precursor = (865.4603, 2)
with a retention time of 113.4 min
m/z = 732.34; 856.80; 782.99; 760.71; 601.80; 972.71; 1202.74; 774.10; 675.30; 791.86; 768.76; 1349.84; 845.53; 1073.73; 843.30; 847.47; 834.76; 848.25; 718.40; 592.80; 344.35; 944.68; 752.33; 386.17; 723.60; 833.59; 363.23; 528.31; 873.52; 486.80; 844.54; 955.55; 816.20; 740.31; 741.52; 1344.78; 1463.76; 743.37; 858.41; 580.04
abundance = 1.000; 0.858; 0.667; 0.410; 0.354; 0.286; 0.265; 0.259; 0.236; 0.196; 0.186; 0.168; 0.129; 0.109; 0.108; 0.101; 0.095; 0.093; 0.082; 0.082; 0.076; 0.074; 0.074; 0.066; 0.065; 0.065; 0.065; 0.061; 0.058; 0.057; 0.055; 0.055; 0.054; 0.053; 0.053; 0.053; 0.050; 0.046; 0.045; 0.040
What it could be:
#1 (tmt)-RPNYIVTEFNTF, probability 0.99
Modifications: a TMT 6/10/11-plex tag on the N-terminus | Calculated mass: 1728.9038 Da | Matched intensity: 73% | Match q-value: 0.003 | Specificity: one end was not made by the enzyme | Order not shown by the fragments: P2-Y4
Marked peaks: 363.23 y3-18, 528.31 y4, 601.80 b8^2+, 732.34 b10^2+, 740.31 y6-18, 743.37 b4-17, 760.71 b4, 774.10 b11-18^2+, 782.99 b11^2+, 845.53 a5, 856.80 prec-18^2+, 873.52 b5, 944.68 a6, 955.55 b6-17, 972.71 b6, 1073.73 b7, 1202.74 b8, 1344.78 y11, 1349.84 b9, 1463.76 b10

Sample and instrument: This one is from Paratrimastix pyriformis. Recorded for this sample: material: cells; tmt channels: differential centrifugation subcellular fractions (LOPIT). Protein digestion was performed with trypsin. The fragmentation method was CID, and the measurements were made on Orbitrap Fusion. Fragments were measured at unit resolution, so match them within 0.5 m/z.